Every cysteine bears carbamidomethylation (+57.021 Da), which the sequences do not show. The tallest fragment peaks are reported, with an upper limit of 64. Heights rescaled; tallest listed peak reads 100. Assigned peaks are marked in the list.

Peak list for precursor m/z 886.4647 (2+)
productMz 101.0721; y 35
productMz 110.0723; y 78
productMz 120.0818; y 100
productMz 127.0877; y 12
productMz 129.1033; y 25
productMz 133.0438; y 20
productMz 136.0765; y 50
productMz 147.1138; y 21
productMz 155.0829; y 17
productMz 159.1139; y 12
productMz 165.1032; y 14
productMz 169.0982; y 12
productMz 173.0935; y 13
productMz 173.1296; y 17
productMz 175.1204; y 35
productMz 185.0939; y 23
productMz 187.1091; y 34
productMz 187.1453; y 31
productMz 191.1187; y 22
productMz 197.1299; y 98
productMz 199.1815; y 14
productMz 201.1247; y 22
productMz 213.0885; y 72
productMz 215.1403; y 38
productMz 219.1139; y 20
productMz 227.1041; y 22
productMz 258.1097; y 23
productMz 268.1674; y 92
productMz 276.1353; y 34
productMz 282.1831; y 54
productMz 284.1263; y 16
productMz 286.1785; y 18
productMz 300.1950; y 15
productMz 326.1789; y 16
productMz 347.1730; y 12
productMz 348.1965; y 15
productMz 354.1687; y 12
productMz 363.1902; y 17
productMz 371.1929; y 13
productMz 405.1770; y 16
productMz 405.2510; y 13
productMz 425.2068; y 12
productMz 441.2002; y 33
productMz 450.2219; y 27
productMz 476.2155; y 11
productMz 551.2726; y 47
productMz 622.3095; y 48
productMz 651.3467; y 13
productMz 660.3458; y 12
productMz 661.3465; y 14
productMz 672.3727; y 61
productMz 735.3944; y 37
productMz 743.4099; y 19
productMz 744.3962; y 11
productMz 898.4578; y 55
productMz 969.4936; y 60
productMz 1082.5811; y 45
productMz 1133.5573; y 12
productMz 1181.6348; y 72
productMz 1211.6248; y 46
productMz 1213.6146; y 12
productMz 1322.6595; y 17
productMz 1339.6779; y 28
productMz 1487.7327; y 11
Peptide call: no reliable match
Measured neutral mass: 1770.915 Da

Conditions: Material from Candida albicans was analysed. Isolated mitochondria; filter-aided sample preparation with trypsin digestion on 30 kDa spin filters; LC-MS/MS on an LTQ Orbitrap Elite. Conditions of this sample: material: isolated mitochondria; extract: FASP trypsin digest. The proteins were cleaved with trypsin. Peptides were fragmented with HCD and the spectra were recorded on LTQ Orbitrap Elite.